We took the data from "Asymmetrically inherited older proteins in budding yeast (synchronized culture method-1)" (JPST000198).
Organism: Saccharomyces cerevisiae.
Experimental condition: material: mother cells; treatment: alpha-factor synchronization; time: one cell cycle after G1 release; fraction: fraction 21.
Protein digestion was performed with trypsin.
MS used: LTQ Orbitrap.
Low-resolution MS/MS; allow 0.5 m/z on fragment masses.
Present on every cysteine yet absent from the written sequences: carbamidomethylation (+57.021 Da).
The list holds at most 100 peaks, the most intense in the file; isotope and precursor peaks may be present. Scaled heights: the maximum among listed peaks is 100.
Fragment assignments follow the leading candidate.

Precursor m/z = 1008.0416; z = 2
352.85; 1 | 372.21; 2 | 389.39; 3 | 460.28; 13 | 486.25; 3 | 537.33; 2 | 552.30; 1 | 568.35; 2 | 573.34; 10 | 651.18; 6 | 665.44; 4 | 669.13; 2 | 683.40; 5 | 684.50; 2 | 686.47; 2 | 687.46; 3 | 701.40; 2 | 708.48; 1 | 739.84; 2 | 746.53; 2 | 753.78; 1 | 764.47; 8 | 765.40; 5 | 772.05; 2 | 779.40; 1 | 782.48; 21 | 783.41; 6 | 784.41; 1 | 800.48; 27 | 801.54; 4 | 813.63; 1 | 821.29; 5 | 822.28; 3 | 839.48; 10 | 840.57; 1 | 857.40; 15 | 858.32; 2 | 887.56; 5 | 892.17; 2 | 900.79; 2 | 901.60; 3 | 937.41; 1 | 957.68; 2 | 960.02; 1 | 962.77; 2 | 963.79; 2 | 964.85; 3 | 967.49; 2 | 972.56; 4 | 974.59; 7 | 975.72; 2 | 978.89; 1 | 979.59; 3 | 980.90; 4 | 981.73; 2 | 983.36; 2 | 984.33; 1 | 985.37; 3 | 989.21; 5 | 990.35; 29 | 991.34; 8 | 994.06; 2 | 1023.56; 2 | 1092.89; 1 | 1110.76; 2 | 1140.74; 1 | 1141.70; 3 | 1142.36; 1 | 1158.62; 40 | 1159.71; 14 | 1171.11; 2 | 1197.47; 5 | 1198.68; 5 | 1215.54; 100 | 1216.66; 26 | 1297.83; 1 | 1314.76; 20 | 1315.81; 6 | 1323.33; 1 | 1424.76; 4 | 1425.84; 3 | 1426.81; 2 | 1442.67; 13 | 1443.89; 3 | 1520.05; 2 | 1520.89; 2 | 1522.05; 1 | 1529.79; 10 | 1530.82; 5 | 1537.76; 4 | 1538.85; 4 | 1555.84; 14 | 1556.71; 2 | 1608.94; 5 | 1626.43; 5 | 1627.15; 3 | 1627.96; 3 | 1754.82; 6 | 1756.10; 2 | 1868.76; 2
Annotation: 389.39 y3 +QNK, 460.28 y4 +A, 887.56 y8, 974.59 y9 +S, 1158.62 y11 +PS, 1215.54 y12 +G, 1314.76 y13 +V, 1529.79 y15 +SQ, 486.25 b5, 701.40 b7 +SQ, 857.40 b9 +VG, 1555.84 b16, 1754.82 b18 +AQ, 372.21 y3-NH3, 1141.70 y11-NH3, 683.40 b7-H2O, 839.48 b9-H2O, 1537.76 b16-H2O, 1608.94 b17-H2O, 573.34 y5 or b6, 782.48 b8-H2O or y7-H2O, 800.48 y7 or b8, 1442.67 y14 or b15, 858.32 b9 13C, 975.72 y9 13C, 1159.71 y11 13C, 1216.66 y12 13C, 1315.81 y13 13C, 1530.82 y15 13C, 1556.71 b16 13C
Best hit: TLSALSQVGPSSSNLLAQNK, probability 0.99
Modifications: none
Cleavages seen: 9 of 19
Taxon: Saccharomyces cerevisiae
Stretches of unproven order: T1-L5, S6-Q7, P10-S11, S13-L16, N19-K20